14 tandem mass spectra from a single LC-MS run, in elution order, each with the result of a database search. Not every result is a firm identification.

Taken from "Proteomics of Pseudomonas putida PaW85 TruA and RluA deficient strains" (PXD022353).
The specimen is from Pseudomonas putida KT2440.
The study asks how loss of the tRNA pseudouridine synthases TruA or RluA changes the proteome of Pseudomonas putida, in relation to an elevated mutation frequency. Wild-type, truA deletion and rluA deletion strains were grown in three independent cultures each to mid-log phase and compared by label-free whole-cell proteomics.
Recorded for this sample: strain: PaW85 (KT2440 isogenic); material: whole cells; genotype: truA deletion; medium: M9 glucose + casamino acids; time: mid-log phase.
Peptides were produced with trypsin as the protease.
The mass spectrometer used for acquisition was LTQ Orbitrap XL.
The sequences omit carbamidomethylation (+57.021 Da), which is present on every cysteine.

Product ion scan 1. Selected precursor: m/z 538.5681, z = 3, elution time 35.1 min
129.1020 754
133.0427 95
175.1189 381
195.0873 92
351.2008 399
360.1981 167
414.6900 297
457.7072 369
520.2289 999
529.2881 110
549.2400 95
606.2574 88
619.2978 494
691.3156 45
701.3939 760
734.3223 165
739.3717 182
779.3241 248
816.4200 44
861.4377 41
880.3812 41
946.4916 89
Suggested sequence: YRNN[+0.9840]GQTCVCANR (85%); alternatively YRN[+0.9840]NGQTCVCANR (15%)
Calculated mass: 1612.6835 Da | Species: Pseudomonas putida | Neutral mass: 1612.682 Da
Explained peaks, assuming the first: 133.04 imm(C(cam)); 175.12 y1; 360.20 y3; 520.23 y4; 549.24 b4; 606.26 b5; 619.30 y5; 734.32 b6; 779.32 y6; 880.38 y7

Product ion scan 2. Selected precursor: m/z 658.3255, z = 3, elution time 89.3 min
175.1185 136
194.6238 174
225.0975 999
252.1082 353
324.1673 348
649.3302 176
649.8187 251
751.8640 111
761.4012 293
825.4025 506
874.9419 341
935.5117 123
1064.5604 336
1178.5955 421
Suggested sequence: SHVFGWKAEEAVEN[+0.9840]GRR (85%)
Calculated mass: 1971.9551 Da | Species: Pseudomonas putida | Neutral mass: 1971.955 Da
Explained peaks: 175.12 y1; 194.62 y3++; 225.10 b2; 324.17 b3; 751.86 y13++; 825.40 y14++; 874.94 y15++

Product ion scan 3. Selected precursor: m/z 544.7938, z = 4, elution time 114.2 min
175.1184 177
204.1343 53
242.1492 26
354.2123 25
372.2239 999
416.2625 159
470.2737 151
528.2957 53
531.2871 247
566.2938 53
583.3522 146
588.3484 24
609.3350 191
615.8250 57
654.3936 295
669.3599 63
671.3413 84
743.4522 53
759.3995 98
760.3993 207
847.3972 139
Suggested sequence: RLAEIAYQVNEKTENIGAR at M+1 (90%)
Calculated mass: 2174.1444 Da | Species: Pseudomonas putida | Neutral mass: 2175.146 Da (M+1 peak)
Explained peaks: 175.12 y1; 242.15 internal-IGA; 416.26 y4; 470.27 b4; 566.29 y10++; 583.35 b5; 615.83 y11++; 654.39 b6; 671.34 y12-NH3++; 760.40 y7

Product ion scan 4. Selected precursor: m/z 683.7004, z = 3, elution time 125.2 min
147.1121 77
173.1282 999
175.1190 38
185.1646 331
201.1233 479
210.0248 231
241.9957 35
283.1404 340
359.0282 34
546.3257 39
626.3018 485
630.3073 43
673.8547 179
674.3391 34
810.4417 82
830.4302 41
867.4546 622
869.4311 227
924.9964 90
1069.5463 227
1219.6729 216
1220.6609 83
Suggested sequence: TVIN[+0.9840]SDKAPAAIGTYSQAIK (80%)
Neutral mass: 2048.079 Da
Explained peaks: 147.11 y1; 173.13 a2; 201.12 b2; 546.33 y5; 810.44 y7; 830.43 b8; 867.45 y8; 925.00 y18++; 1069.55 b11; 1219.67 y12

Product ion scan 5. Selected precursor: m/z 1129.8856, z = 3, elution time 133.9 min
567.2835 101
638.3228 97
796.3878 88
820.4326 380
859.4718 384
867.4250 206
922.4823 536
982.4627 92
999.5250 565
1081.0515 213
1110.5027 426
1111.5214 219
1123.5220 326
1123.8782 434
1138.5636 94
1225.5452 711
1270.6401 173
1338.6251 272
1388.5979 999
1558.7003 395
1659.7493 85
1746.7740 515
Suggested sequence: KRLFGEQPQADAGQLSTGIYDQDASAATYQR at M+2 (90%)
Calculated mass: 3384.6335 Da | Species: Pseudomonas putida | Neutral mass: 3386.635 Da (M+2 peak)
Explained peaks: 567.28 y4; 638.32 y5; 796.39 y7; 820.43 b15++; 859.47 b7; 867.43 y8; 982.46 y9; 999.53 b19++; 1081.05 b20++; 1110.50 y10; 1123.52 parent-NH3+++; 1138.56 b21++; 1225.55 y11; 1270.64 b11; 1388.60 y12; 1558.70 y14; 1659.75 y15; 1746.77 y16

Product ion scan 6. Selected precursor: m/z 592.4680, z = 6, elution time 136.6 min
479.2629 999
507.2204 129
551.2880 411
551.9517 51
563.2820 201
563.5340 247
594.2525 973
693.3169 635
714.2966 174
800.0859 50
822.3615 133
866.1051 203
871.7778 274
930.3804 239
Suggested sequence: VPVHFINEEAPVKKGGEISHVESEIEVSCEAK at M+2 (55%)
Neutral mass: 3548.764 Da (M+2 peak)
Explained peaks: 507.22 y4; 594.25 y5; 693.32 y6; 822.36 y7; 871.78 b24+++

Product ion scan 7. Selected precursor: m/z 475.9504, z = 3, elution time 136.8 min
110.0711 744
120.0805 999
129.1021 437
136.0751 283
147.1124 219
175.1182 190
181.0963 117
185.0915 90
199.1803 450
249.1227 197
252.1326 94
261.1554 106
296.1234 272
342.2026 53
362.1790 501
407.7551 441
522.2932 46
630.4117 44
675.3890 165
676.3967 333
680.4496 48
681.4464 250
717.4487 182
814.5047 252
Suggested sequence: IIDPTAPSTVVALK at M+1 (85%); alternatively LIDPTAPSTVVALK at M+1 (5%)
Calculated mass: 1423.8286 Da | Species: Pseudomonas putida | Neutral mass: 1424.829 Da (M+1 peak)
Explained peaks, assuming the first: 129.10 y1-H2O; 147.11 y1; 199.18 a2; 342.20 b3; 407.76 y8++; 522.29 b5-H2O; 630.41 y6; 717.45 y7; 814.50 y8

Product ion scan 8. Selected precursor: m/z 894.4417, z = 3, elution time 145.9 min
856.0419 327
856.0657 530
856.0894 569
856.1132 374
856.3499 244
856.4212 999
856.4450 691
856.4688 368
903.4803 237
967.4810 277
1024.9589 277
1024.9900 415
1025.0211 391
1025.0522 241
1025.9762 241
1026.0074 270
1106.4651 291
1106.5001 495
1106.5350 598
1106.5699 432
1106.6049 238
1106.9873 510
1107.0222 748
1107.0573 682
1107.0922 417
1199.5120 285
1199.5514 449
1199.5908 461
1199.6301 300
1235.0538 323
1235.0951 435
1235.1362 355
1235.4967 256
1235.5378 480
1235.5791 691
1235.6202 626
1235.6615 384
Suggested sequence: IPAWYDEAGQVYVGRNEEEVRAK at M+2 (60%)
Neutral mass: 2680.303 Da (M+2 peak)
Explained peaks: 967.48 y17++; 1024.99 y18++; 1106.54 y19++; 1199.59 y20++; 1235.10 y21++

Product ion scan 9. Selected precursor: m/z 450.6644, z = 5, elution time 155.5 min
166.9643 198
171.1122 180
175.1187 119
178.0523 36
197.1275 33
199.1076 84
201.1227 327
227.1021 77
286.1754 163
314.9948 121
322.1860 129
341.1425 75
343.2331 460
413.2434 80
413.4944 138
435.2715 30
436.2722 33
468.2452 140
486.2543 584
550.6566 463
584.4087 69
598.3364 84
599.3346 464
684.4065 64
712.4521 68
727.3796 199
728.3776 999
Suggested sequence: DLKEIPENIKQDLQIKPVK at M+1 (60%)
Neutral mass: 2248.286 Da (M+1 peak)
Explained peaks: 197.13 internal-PV; 199.11 internal-PE-CO; 201.12 a2; 227.10 internal-PE; 341.14 internal-PEN; 343.23 y3; 468.25 b4-H2O; 486.25 b4; 550.66 y14+++; 584.41 y5; 599.33 b5

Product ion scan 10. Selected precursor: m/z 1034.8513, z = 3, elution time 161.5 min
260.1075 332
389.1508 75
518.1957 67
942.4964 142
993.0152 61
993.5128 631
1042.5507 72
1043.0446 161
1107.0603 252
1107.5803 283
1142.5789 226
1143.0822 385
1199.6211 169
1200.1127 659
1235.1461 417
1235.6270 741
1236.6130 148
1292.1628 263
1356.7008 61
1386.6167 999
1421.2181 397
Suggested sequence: MQEELANAEVTGQ[+0.9840]SGGGLVSVVMTGRHDVK at M+2 (65%); alternatively MQEELAN[+0.9840]AEVTGQSGGGLVSVVMTGRHDVK at M+2 (20%)
Species: Pseudomonas putida | Neutral mass: 3101.532 Da (M+2 peak)
Explained peaks, assuming the first: 260.11 b2; 389.15 b3; 518.20 b4; 993.51 y20++; 1042.55 y9; 1043.04 y21++; 1107.58 y22++; 1143.08 y23++; 1200.11 y24++; 1235.63 y25++; 1292.16 y26++; 1356.70 y27++; 1421.22 y28++

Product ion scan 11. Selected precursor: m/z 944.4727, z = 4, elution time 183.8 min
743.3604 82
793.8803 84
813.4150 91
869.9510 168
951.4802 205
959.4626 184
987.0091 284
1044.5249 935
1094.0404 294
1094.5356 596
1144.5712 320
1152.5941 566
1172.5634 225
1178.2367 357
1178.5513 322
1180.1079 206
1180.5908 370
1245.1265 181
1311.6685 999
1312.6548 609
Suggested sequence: LKDSDQGKADNLEATVDAYLADKPLAAGQQDEINR at M+2 (90%)
Calculated mass: 3771.8551 Da | Species: Pseudomonas putida | Neutral mass: 3773.862 Da (M+2 peak)
Explained peaks: 743.36 b14++; 793.88 b15++; 813.42 y15++; 869.95 y16++; 951.48 y17++; 959.46 y8; 987.01 y18++; 1044.52 y19++; 1094.04 y20++; 1094.54 y20++ isotope; 1144.57 y21++; 1172.56 b11; 1180.11 y22++; 1311.67 y12

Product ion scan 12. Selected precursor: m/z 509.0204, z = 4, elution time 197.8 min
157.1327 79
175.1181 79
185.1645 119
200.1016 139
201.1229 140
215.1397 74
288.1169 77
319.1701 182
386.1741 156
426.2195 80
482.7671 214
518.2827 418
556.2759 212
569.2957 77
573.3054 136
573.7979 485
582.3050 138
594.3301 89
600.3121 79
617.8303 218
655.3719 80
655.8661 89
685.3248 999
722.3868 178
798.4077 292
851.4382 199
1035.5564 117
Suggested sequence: RNDLGELAQALEQFKGSR at M+1 (99%)
Calculated mass: 2031.0498 Da | Species: Pseudomonas putida | Neutral mass: 2032.052 Da (M+1 peak)
Explained peaks: 175.12 y1; 200.10 internal-AQ; 319.17 y3; 386.17 b3; 426.22 y7++; 482.77 y8++; 518.28 y9++; 556.28 b5; 573.31 y10-H2O++; 573.80 y10-NH3++; 582.31 y10++; 594.33 y5; 617.83 y11++; 685.32 b6; 722.39 y6; 798.41 b7; 851.44 y7; 1035.56 y9

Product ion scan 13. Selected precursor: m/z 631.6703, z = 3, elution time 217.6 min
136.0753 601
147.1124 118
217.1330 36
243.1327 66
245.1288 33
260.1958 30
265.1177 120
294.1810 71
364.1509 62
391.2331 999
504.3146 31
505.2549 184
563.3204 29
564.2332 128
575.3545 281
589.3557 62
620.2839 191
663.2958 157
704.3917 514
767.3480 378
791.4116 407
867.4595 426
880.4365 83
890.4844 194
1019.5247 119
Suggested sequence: GKTYLVDTFYEALPFK at M+1 (99%)
Calculated mass: 1890.9768 Da | Species: Pseudomonas putida | Neutral mass: 1891.989 Da (M+1 peak)
Explained peaks: 136.08 imm(Y); 147.11 y1; 217.13 internal-PF-CO; 245.13 internal-PF; 265.12 internal-TY; 294.18 y2; 364.15 internal-DTF; 391.23 y3; 504.31 y4; 563.32 b5; 575.35 y5; 704.39 y6; 867.46 y7

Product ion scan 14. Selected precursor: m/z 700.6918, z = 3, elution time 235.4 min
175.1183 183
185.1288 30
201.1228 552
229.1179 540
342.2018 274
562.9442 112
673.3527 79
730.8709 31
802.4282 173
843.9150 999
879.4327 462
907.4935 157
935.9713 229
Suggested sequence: DLLAPEDMLALDRWAVDR at M+1 (90%)
Calculated mass: 2098.0517 Da | Species: Pseudomonas putida | Neutral mass: 2099.054 Da (M+1 peak)
Explained peaks: 175.12 y1; 185.13 internal-LA; 201.12 a2; 229.12 b2; 342.20 b3; 673.35 y11++; 730.87 y12++; 802.43 y6; 843.92 y14++; 879.43 y15++; 935.97 y16++